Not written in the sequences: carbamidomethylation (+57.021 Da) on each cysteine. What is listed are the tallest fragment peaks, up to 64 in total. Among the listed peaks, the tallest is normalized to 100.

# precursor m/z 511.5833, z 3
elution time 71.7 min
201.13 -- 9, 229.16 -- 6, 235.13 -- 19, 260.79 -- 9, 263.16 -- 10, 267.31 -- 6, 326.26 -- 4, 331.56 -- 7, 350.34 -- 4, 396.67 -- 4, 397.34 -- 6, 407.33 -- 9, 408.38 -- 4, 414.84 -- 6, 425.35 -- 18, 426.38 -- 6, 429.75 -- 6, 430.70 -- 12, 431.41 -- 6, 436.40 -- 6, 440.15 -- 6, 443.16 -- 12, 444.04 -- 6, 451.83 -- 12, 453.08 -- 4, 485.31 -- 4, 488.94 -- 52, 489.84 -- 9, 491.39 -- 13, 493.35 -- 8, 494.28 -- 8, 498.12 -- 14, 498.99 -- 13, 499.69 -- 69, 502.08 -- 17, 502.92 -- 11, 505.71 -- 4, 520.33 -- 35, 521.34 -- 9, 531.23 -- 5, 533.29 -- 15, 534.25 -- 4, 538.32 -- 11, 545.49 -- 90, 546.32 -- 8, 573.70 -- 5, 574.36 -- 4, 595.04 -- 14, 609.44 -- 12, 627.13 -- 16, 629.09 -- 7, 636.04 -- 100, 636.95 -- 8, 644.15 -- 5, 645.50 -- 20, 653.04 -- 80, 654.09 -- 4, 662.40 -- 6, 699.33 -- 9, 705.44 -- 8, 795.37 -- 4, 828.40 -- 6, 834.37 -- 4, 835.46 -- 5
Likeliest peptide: no reliable match
Observed mass: 1531.728 Da

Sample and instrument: The origin of the sample is Magallana gigas. Recorded for this sample: material: gill mitochondria; extract: phosphoprotein-enriched mitochondrial proteins. Proteolytic enzyme: trypsin. Fragmentation used: CID. Fragment masses are of low resolution, good to about 0.5 m/z.